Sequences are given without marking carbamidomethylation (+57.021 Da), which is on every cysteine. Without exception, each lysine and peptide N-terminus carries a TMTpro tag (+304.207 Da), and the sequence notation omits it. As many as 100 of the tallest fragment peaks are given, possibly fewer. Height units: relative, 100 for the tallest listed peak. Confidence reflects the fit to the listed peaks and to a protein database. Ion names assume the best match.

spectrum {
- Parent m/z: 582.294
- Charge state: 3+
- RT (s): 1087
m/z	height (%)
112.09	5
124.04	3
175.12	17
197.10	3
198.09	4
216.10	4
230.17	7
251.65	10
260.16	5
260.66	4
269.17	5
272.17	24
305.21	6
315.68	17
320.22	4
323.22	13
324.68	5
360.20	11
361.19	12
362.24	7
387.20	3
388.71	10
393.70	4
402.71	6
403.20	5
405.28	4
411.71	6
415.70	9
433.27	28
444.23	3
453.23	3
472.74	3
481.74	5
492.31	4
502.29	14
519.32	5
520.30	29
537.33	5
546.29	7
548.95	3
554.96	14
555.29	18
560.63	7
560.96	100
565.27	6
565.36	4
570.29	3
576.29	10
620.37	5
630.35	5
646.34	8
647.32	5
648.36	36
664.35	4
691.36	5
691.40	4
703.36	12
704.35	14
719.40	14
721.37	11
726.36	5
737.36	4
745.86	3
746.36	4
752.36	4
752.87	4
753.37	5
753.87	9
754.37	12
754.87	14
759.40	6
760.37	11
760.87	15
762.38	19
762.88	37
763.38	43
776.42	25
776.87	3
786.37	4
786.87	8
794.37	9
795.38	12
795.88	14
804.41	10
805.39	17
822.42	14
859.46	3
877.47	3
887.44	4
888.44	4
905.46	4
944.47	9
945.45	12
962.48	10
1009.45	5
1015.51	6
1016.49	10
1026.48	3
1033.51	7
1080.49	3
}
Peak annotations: -
Best hit: unidentified
Neutral mass: 1743.860 Da

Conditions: This sample is of Homo sapiens origin. Cleavage enzyme: trypsin. Tandem mass spectra were obtained on Orbitrap Exploris 480 by means of HCD fragmentation.